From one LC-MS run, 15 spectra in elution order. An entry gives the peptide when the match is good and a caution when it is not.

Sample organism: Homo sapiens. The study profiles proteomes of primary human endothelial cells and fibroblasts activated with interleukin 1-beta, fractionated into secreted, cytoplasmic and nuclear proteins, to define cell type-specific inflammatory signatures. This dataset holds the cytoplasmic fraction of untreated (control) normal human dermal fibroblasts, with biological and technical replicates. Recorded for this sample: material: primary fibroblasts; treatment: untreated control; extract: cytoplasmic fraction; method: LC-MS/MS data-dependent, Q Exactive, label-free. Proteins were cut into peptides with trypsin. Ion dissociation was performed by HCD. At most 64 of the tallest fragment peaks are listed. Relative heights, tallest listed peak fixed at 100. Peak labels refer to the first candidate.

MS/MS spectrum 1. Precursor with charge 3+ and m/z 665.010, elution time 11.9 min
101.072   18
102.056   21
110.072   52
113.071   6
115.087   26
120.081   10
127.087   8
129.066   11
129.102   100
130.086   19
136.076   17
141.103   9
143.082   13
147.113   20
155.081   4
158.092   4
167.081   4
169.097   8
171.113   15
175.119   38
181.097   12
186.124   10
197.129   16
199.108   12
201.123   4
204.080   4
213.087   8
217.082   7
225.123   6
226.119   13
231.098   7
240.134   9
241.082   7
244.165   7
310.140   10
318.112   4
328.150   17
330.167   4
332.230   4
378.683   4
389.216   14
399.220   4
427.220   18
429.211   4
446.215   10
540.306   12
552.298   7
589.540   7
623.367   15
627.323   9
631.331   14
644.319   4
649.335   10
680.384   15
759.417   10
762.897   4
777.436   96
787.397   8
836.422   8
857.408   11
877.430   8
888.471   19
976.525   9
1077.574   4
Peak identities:
- y1+, 147.11
- y3+, 332.23
- y6+, 623.37
- y7+, 680.38
- y8+, 777.44
- y8++, 389.22
- y10+, 976.53
- y11+, 1077.57
- b2+, 143.08
- b3+, 240.13
- y1-H2O+, 129.10
- y1-NH3+, 130.09
- y9-NH3+, 888.47
- a2+, 115.09
- int(PTE-H2O), 310.14
- int(PTE), 328.15
- int(TEV), 330.17
- int(PTEV), 427.22
- int(PGPGH), 446.22
- int(PTEVL), 540.31
- imm(Q), 101.07
- imm(E), 102.06
- imm(H), 110.07
Match: AAPTEVLSM(+15.99)TAQPGPGHGKK
Reliability: fairly confident
Chemical formula: C85H141N25O28S; Order not shown by the fragments: T4-M9, A11-Q12, P15-H17, G18-K19

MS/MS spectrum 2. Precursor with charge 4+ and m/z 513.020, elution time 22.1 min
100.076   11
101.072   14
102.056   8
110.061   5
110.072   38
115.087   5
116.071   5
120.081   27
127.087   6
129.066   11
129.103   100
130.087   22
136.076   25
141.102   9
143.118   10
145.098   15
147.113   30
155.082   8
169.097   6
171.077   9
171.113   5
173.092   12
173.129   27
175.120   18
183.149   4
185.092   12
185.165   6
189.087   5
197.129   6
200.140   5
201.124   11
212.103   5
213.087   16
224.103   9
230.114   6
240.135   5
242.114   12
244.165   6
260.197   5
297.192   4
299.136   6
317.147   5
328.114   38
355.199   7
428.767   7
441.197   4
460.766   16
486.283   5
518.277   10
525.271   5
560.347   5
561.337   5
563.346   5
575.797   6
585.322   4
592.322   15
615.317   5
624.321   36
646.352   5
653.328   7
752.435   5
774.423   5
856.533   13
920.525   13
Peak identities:
- y1+, 147.11
- y6+, 752.44
- y8+, 920.53
- y8++, 460.77
- y9++, 518.28
- y10++, 575.80
- y11++, 624.32
- b2+, 173.09
- y1-H2O+, 129.10
- y1-NH3+, 130.09
- y8-CH4SO+, 856.53
- y8-CH4SO++, 428.77
- y9-CH4SO++, 486.28
- y11-CH4SO++, 592.32
- y11-H2O++, 615.32
- b2-H2O+, 155.08
- b3-H2O+, 242.11
- b4-H2O+, 355.20
- a2+, 145.10
- int(PAK), 297.19
- int(STQ-H2O), 299.14
- int(STQ), 317.15
- int(PDD), 328.11
- int(LPDD), 441.20
- imm(Q), 101.07
Match: ATSISTQLPDDPAKTTM(+15.99)KK
Reliability: fairly confident
Chemical formula: C86H149N23O32S; Order not shown by the fragments: A1-T2, S3-L8, P12-A13, K14-K18

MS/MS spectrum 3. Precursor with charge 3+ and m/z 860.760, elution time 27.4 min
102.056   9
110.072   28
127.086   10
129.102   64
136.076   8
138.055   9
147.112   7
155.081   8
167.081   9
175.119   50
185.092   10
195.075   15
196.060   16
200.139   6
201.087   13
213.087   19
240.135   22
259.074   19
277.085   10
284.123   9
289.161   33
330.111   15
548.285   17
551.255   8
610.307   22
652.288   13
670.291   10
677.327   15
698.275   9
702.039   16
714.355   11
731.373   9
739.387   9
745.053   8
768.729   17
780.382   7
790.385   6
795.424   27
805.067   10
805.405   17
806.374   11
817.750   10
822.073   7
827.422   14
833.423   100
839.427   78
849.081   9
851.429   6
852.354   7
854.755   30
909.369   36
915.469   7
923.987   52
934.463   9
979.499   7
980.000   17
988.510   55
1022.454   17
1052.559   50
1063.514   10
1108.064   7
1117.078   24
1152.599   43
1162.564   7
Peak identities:
- y1+, 175.12
- y4+, 548.29
- y5+, 677.33
- y6+, 806.37
- y7+, 934.46
- y8+, 1063.51
- y9++, 610.31
- y11++, 731.37
- y12++, 795.42
- y14++, 923.99
- y15++, 988.51
- y16++, 1052.56
- y17++, 1117.08
- y17+++, 745.05
- y18++, 1152.60
- y18+++, 768.73
- y19+++, 817.75
- b2+, 277.09
- y13-NH3++, 851.43
- y14-NH3++, 915.47
- y15-H2O++, 979.50
- y15-NH3++, 980.00
- y17-H2O++, 1108.06
- b2-CH4SO+, 213.09
- b2-H2O+, 259.07
- b3-CH4SO+, 284.12
- b3-H2O+, 330.11
- a1+, 102.06
- parent-CH4SO+++, 839.43
- parent-H2O+++, 854.76
- int(AE), 201.09
Match: EM(+15.99)AEKEKEKIEREKEELMER
Reliability: confident
Chemical formula: C106H182N30O40S2; Order not shown by the fragments: K7-E8, I10-E11, L17-E19

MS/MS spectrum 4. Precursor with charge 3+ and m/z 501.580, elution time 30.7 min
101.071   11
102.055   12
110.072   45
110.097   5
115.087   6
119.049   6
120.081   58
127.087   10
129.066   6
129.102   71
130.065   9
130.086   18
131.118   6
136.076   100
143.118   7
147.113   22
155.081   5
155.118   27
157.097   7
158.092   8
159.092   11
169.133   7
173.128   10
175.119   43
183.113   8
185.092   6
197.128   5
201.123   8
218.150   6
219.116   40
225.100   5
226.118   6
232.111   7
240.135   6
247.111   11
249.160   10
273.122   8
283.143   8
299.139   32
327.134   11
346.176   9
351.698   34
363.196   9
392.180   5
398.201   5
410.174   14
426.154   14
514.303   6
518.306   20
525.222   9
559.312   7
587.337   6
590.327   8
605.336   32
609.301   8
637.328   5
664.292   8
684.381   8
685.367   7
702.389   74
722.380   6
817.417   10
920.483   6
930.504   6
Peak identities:
- y1+, 175.12
- y4+, 518.31
- y5+, 605.34
- y6+, 702.39
- y6++, 351.70
- y7+, 817.42
- y8+, 930.50
- b2+, 247.11
- b3+, 410.17
- y1-NH3+, 158.09
- y6-H2O+, 684.38
- y6-NH3+, 685.37
- b2-CH4SO+, 183.11
- b3-CH4SO+, 346.18
- a2+, 219.12
- int(PS-CO), 157.10
- int(PS), 185.09
- int(YY-CO), 299.14
- int(YY), 327.13
- int(YLD), 392.18
- imm(Q), 101.07
- imm(Y), 136.08
Match: M(+15.99)VYYLDPSSQKR
Reliability: confident
Chemical formula: C66H103N17O21S; Order not shown by the fragments: M1-V2, S9-K11

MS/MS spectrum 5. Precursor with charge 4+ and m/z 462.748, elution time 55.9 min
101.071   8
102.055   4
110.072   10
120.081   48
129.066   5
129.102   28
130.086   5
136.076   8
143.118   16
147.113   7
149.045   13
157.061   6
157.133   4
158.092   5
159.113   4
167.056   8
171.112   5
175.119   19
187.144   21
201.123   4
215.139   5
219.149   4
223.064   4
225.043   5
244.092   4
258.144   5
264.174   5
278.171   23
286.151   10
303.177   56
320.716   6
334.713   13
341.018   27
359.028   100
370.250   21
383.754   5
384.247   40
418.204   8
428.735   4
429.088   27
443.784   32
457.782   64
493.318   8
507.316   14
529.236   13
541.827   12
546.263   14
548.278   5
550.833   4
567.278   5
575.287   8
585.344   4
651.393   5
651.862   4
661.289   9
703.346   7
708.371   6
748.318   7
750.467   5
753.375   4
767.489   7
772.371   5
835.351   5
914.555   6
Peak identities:
- y1+, 175.12
- y2+, 303.18
- y3+, 418.20
- y4+, 546.26
- y5+, 661.29
- y6+, 748.32
- y7+, 835.35
- b4++, 278.17
- b5++, 334.71
- b6+, 767.49
- b6++, 384.25
- b7+, 914.56
- b7++, 457.78
- b8++, 507.32
- b9++, 550.83
- b11++, 651.86
- y1-NH3+, 158.09
- y2-NH3+, 286.15
- y4-NH3+, 529.24
- b5-NH3+, 651.39
- b6-NH3+, 750.47
- b9-H2O++, 541.83
- b10-H2O++, 585.34
- int(DQ), 244.09
- imm(Q), 101.07
- imm(E), 102.06
- imm(F), 120.08
Match: RRLEIVFVSSDQDQR
Reliability: confident
Chemical formula: C78H130N26O26; Order not shown by the fragments: R1-E4

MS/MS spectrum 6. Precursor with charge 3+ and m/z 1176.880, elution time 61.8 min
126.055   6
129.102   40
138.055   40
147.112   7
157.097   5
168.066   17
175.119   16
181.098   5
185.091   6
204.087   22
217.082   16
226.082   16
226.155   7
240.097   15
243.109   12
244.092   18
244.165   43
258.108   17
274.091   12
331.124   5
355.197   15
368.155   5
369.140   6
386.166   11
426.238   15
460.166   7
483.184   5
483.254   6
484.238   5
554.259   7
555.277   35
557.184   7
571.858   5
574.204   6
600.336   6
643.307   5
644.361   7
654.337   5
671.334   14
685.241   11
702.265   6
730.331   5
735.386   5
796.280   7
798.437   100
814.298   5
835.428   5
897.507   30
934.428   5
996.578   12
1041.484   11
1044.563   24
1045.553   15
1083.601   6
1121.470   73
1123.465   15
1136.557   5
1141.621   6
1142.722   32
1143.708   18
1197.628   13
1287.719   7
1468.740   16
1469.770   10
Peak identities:
- y1+, 147.11
- y2+, 244.17
- y5+, 600.34
- y7+, 798.44
- y8+, 897.51
- y9+, 996.58
- y10+, 1083.60
- y12+, 1197.63
- y15+, 1468.74
- b2+, 217.08
- b3+, 331.12
- b4+, 460.17
- b5+, 574.20
- b6+, 702.27
- y1-H2O+, 129.10
- y2-H2O+, 226.16
- y3-H2O+, 355.20
- y4-H2O+, 483.25
- y4-NH3+, 484.24
- b5-NH3+, 557.18
- b6-NH3+, 685.24
- b7-NH3+, 814.30
- int(QEQ-H2O), 368.16
- int(QEQ), 386.17
- int(PTVQE), 555.28
Match: SENENQEQIEESKEQQEPSSGGSVVPTVQEPK picked at isotope +1
Reliability: fairly confident
Chemical formula: C144H231N41O62; Order not shown by the fragments: S1-E2, E7-E17, P18-S20, P26-T27, V28-E30

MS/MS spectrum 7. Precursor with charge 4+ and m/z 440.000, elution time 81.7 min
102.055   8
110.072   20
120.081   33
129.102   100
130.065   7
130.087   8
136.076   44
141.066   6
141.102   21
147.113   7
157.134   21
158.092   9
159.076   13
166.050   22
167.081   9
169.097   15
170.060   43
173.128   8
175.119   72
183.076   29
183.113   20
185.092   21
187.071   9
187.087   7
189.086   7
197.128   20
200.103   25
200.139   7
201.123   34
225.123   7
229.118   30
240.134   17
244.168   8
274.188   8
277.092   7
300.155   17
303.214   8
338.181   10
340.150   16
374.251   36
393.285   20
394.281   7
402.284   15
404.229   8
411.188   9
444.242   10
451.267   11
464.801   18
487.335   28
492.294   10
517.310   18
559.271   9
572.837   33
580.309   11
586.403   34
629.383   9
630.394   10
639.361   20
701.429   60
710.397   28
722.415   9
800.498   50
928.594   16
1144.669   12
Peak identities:
- y1+, 175.12
- y2+, 303.21
- y3+, 374.25
- y4+, 487.34
- y4++, 244.17
- y5+, 586.40
- y6+, 701.43
- y7+, 800.50
- y8+, 928.59
- y8++, 464.80
- y10+, 1144.67
- y10++, 572.84
- y11++, 629.38
- y13++, 722.42
- b2+, 200.10
- y1-NH3+, 158.09
- b2-NH3+, 183.08
- b4-NH3+, 411.19
- int(LDA), 300.16
- int(SEKV), 444.24
- imm(E), 102.06
Match: AQLDAISEKVDVIAKR picked at isotope +1
Reliability: leaning
Competing matches: AQ(+0.98)LDAISEKVDVIAKR [doubtful]
Either deamidation, or the instrument picked a heavier isotope.

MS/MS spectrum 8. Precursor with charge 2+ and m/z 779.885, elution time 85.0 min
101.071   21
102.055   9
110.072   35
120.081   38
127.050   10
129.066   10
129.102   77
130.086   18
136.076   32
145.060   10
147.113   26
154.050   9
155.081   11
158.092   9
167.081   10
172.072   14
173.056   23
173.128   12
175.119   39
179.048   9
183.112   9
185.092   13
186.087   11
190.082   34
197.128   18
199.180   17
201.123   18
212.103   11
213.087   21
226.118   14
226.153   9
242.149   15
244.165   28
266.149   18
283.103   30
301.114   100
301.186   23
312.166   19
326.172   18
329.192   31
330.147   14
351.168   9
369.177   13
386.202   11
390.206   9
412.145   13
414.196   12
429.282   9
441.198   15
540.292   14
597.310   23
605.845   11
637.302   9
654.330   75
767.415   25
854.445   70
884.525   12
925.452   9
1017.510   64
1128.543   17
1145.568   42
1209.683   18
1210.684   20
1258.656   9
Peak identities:
- y1+, 175.12
- y3+, 329.19
- y5+, 540.29
- y6+, 597.31
- y7+, 654.33
- y8+, 767.42
- y9+, 854.45
- y10+, 1017.51
- y11+, 1145.57
- y12+, 1258.66
- b2+, 173.06
- b3+, 301.11
- b4+, 414.20
- y1-NH3+, 158.09
- y3-NH3+, 312.17
- y7-NH3+, 637.30
- y11-NH3+, 1128.54
- b3-H2O+, 283.10
- a2+, 145.06
- a4+, 386.20
- int(GP), 155.08
- int(SI-CO), 173.13
- int(SI-H2O), 183.11
- int(GQ), 186.09
- int(SI), 201.12
- int(PN), 212.10
- int(QI), 242.15
- imm(Q), 101.07
- imm(Y), 136.08
Match: N(+0.98)GQIQYSIGGPNPGR
Reliability: fairly confident
Competing matches: NGQ(+0.98)IQYSIGGPNPGR [doubtful]
The site of the modification is ambiguous.
Chemical formula: C66H103N21O23; Order not shown by the fragments: N1-G2, P11-N12, P13-G14

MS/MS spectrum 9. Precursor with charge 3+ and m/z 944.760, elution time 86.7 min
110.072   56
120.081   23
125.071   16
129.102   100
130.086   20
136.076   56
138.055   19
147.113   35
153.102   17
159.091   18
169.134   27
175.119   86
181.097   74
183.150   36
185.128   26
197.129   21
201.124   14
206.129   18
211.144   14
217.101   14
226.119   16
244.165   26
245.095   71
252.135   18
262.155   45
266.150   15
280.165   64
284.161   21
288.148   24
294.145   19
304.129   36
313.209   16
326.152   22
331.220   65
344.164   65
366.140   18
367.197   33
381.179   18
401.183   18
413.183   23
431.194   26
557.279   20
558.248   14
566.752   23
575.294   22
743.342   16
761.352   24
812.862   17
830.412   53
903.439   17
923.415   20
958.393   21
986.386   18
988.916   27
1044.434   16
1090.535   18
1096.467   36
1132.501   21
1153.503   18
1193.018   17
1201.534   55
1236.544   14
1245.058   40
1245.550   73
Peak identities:
- y1+, 175.12
- y2+, 331.22
- y4+, 575.29
- y4++, 288.15
- y6+, 761.35
- y6++, 381.18
- y9+, 1132.50
- y9++, 566.75
- y17++, 988.92
- y19++, 1096.47
- y21++, 1201.53
- y22++, 1245.06
- b2+, 245.10
- b3+, 344.16
- b4+, 431.19
- y2-H2O+, 313.21
- y4-H2O+, 557.28
- y6-H2O+, 743.34
- y9-NH3++, 558.25
- y18-NH3++, 1044.43
- y21-NH3++, 1193.02
- y22-NH3++, 1236.54
- b2-CH4SO+, 181.10
- b3-CH4SO+, 280.17
- b3-H2O+, 326.15
- b4-CH4SO+, 367.20
- b4-H2O+, 413.18
- a2+, 217.10
- int(PVS-H2O), 266.15
- int(PVS), 284.16
- imm(W), 159.09
- y22++ isotope, 1245.55
Match: M(+15.99)PVSPISQGASWAQEDQQDADEDRR
Reliability: fairly confident
Chemical formula: C115H178N36O46S; Order not shown by the fragments: M1-P2, P5-I6, S7-Q8, G9-D16, Q17-D19, A20-D21, E22-D23

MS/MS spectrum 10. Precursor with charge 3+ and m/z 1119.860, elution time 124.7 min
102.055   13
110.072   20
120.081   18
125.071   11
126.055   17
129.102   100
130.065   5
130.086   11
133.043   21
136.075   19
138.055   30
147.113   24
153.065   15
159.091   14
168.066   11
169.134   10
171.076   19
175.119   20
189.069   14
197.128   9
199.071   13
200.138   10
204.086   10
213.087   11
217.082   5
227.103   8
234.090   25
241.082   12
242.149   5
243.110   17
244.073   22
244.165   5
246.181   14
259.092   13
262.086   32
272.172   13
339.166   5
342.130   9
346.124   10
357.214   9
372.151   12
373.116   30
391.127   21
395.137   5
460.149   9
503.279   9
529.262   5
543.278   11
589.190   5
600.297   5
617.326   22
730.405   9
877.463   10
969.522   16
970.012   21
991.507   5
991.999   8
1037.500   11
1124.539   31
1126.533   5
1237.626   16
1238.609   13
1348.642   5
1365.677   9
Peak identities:
- y1+, 147.11
- y2+, 246.18
- y4+, 503.28
- y5+, 617.33
- y6+, 730.41
- y7+, 877.46
- y8+, 1037.50
- y9+, 1124.54
- y10+, 1237.63
- y11+, 1365.68
- b2+, 262.09
- b3+, 391.13
- y1-H2O+, 129.10
- y1-NH3+, 130.09
- y3-H2O+, 357.21
- y5-NH3+, 600.30
- y11-NH3+, 1348.64
- b2-H2O+, 244.07
- b3-H2O+, 373.12
- b4-H2O+, 460.15
- b5-H2O+, 589.19
- a1+, 133.04
- a2+, 234.09
- int(ESE), 346.12
- int(ENQ), 372.15
- int(SC(+57.02)F), 395.14
- imm(E), 102.06
- imm(F), 120.08
Match: C(+57.02)TESEEEEVTKGKENQLQLSC(+57.02)FINQEVK picked at isotope +1
Reliability: fairly confident
Chemical formula: C139H226N38O54S2; Order not shown by the fragments: C1-T2, S4-L17, Q25-E26

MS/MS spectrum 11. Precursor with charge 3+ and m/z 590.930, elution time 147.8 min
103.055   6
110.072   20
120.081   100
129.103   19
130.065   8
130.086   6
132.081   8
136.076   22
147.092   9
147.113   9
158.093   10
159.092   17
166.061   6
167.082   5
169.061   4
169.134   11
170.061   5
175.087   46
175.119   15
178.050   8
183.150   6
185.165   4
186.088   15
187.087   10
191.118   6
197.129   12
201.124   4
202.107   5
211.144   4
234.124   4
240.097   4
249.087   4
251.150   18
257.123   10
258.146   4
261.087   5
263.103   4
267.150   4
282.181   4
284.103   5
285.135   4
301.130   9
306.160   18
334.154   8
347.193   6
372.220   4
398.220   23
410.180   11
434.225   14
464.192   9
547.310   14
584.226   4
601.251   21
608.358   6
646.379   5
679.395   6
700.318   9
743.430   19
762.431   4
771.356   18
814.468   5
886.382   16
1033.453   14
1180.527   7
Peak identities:
- y1+, 175.12
- y3+, 464.19
- y4+, 601.25
- y4++, 301.13
- y5+, 700.32
- y6+, 771.36
- y7+, 886.38
- y8+, 1033.45
- y9+, 1180.53
- b2+, 334.15
- y1-NH3+, 158.09
- y4-NH3+, 584.23
- a2+, 306.16
- int(FD), 263.10
- imm(H), 110.07
- imm(F), 120.08
- imm(W), 159.09
Match: FWN(+0.98)AAFFDAVHC(+57.02)ER
Reliability: fairly confident
Competing matches: FWNAAFFDAVHC(+57.02)ER picked at isotope +1 [doubtful]
Either deamidation, or the instrument picked a heavier isotope.
Chemical formula: C82H107N21O22S; Order not shown by the fragments: F1-W2, N3-A5, C12-E13

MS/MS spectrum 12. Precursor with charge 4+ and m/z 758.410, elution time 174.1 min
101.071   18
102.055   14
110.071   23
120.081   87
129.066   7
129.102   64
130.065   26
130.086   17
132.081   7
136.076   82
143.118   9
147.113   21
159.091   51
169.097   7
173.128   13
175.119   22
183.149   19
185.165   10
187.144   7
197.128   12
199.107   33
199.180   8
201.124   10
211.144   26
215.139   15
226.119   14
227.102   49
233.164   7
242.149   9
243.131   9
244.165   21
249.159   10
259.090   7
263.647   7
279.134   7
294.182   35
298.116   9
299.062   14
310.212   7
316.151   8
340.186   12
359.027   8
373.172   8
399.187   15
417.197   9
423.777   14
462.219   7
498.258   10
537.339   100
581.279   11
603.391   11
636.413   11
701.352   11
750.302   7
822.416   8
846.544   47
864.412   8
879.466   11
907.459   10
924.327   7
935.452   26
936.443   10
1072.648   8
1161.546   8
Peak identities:
- y1+, 147.11
- y2+, 244.17
- y5+, 537.34
- y6+, 636.41
- y8+, 846.54
- y8++, 423.78
- y10+, 1072.65
- y15++, 879.47
- b3+, 316.15
- b4+, 417.20
- b14++, 822.42
- y1-H2O+, 129.10
- y1-NH3+, 130.09
- b4-H2O+, 399.19
- b5-H2O+, 498.26
- int(VPP), 294.18
- int(PLV), 310.21
- int(EPL), 340.19
- imm(Q), 101.07
- imm(E), 102.06
- imm(W), 159.09
Match: SDLTVKEKEELIEEWQPEPLVPPVPK picked at isotope +1
Reliability: fairly confident
Chemical formula: C139H221N31O44; Order not shown by the fragments: S1-L3, V5-L11, I12-E14, W15-Q16, P17-E18, P19-L20, P22-V24

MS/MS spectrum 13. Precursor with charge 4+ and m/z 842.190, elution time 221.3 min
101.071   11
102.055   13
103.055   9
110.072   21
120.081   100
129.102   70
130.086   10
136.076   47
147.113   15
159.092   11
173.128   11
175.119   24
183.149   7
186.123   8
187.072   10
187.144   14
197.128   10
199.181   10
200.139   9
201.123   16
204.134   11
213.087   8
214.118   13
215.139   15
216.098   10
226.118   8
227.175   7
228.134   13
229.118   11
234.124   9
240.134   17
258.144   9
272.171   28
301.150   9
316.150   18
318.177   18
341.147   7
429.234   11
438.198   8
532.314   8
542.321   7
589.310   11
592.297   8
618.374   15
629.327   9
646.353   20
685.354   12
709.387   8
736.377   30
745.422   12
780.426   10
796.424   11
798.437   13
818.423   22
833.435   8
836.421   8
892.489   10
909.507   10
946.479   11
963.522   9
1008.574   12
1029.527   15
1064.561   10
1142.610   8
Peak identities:
- y1+, 147.11
- y2+, 204.13
- y3+, 318.18
- y5+, 532.31
- y6+, 646.35
- y7+, 745.42
- y8+, 892.49
- y9+, 963.52
- y10+, 1064.56
- b2+, 258.14
- b6+, 685.35
- b7+, 798.44
- y1-H2O+, 129.10
- y1-NH3+, 130.09
- y2-H2O+, 186.12
- y3-NH3+, 301.15
- y6-NH3+, 629.33
- y13-NH3++, 709.39
- b2-H2O+, 240.13
- b7-H2O+, 780.43
- a1+, 102.06
- imm(F), 120.08
Match: EKVNVDIINFGEEEVNTEKLTAFVNTLNGK picked at isotope +1
Reliability: fairly confident
Chemical formula: C148H238N38O51; Order not shown by the fragments: E1-K2, V3-D6, I8-L20, T26-L27

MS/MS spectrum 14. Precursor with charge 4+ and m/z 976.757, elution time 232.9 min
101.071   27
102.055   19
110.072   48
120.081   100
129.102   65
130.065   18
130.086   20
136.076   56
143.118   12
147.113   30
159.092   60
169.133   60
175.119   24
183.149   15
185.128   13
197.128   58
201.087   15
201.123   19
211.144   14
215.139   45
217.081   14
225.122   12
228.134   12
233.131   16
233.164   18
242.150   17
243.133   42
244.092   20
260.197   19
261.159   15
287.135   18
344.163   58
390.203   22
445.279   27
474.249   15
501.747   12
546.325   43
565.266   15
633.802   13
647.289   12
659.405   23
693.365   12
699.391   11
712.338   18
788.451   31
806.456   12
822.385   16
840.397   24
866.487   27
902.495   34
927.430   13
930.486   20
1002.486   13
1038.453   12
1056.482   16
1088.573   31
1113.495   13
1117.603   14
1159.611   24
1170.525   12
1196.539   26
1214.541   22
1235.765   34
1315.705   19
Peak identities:
- y1+, 147.11
- y2+, 260.20
- y4+, 445.28
- y5+, 546.33
- y6+, 659.41
- y7+, 788.45
- y8+, 902.50
- y9+, 1088.57
- y10+, 1159.61
- y12+, 1315.71
- y22++, 1117.60
- b2+, 243.13
- b5+, 565.27
- b6+, 712.34
- b7+, 840.40
- b8+, 927.43
- b9+, 1056.48
- b10+, 1113.50
- b11+, 1214.54
- y1-H2O+, 129.10
- y1-NH3+, 130.09
- b2-H2O+, 225.12
- b7-H2O+, 822.39
- b9-H2O+, 1038.45
- b11-H2O+, 1196.54
- b12-H2O++, 647.29
- a1+, 102.06
- a2+, 215.14
- int(PV-CO), 169.13
- int(LA), 185.13
- int(PV), 197.13
- int(SE), 217.08
- int(IGG), 228.13
- int(QI), 242.15
- int(NE), 244.09
- int(TGQ), 287.14
- int(PVM(+15.99)), 344.16
- imm(Q), 101.07
- imm(H), 110.07
- imm(F), 120.08
- imm(W), 159.09
Match: ELANHFQSEGTPVM(+15.99)IGGGVLAHTILGVAWNEITGQIK
Reliability: confident
Chemical formula: C174H275N47O53S; Order not shown by the fragments: E1-L2, A3-H5, P12-I15, G16-L25, G26-V27, G34-Q35

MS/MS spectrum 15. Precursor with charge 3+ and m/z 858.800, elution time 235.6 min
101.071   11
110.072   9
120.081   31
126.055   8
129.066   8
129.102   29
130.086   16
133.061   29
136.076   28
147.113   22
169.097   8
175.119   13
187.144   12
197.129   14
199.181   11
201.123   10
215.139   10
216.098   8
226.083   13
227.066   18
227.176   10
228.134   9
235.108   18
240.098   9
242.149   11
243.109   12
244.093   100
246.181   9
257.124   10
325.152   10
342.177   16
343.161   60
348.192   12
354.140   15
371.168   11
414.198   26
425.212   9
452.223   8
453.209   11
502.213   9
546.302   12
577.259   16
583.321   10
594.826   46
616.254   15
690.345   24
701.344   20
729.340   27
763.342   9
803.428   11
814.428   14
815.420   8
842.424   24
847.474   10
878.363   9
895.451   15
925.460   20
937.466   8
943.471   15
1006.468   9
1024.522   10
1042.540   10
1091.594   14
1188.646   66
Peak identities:
- y1+, 147.11
- y2+, 246.18
- y7+, 847.47
- y9+, 1091.59
- y9++, 546.30
- y10+, 1188.65
- y10++, 594.83
- b2+, 244.09
- b3+, 343.16
- b4+, 414.20
- b5+, 577.26
- b6+, 690.35
- b7+, 803.43
- y1-H2O+, 129.10
- y1-NH3+, 130.09
- b2-H2O+, 226.08
- b2-NH3+, 227.07
- b3-H2O+, 325.15
- a2+, 216.10
- int(LT-CO), 187.14
- int(LT-H2O), 197.13
- int(LI-CO), 199.18
- int(TV), 201.12
- int(LT), 215.14
- int(LI), 227.18
- int(QV), 228.13
- int(AY), 235.11
- int(IQ), 242.15
- int(QN), 243.11
- int(QQ), 257.12
- int(QNV), 342.18
- int(AYL), 348.19
- int(QQN), 371.17
- int(PPFC(+57.02)), 502.21
- int(PPFC(+57.02)N), 616.25
- int(PPFC(+57.02)NL), 729.34
- imm(Q), 101.07
- imm(F), 120.08
- imm(Y), 136.08
Match: DQVAYLIQQNVIPPFC(+57.02)NLLTVK picked at isotope +1
Reliability: fairly confident
Chemical formula: C118H189N29O33S; Order not shown by the fragments: D1-Q2, Q8-I12, P14-F15, C16-T20